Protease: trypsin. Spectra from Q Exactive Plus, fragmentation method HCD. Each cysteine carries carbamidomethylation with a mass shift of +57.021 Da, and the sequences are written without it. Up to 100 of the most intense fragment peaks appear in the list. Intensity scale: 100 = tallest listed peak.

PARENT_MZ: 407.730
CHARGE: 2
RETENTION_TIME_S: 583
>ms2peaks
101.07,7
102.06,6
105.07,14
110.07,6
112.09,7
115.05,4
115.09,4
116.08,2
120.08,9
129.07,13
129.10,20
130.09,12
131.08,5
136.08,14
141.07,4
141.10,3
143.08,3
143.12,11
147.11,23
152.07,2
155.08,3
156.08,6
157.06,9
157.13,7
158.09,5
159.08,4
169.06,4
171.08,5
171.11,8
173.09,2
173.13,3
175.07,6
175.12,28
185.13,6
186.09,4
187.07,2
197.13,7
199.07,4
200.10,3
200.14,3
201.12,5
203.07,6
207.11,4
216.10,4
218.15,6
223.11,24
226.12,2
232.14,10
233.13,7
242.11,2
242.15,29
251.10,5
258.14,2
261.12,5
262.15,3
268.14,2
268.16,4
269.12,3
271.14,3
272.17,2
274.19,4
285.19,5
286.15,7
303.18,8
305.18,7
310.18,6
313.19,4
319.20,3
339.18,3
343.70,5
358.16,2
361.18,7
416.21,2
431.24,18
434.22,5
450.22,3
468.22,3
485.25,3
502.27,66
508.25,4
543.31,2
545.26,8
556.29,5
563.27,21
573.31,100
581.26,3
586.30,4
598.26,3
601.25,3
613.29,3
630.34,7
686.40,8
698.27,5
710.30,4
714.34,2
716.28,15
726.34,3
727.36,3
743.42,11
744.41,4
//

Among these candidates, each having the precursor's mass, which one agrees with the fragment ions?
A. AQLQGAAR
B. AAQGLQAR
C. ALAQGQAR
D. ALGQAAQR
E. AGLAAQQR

AGLAAQQR, choice E. Totals of matched b and y ions: 5 for A, 4 for B, 5 for C, 7 for D and 11 for E.

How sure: 0.99
Assigned peaks: 101.07 a2, 112.09 imm R-NH3, 129.07 b2, 158.09 y1-NH3, 175.12 y1, 242.15 b3, 271.14 internal AAQ, 285.19 a4, 286.15 y2-NH3, 303.18 y2, 313.19 b4, 343.70 y6^2, 431.24 y3, 485.25 y4-NH3, 502.27 y4, 556.29 y5-NH3, 573.31 y5, 686.40 y6, 743.42 y7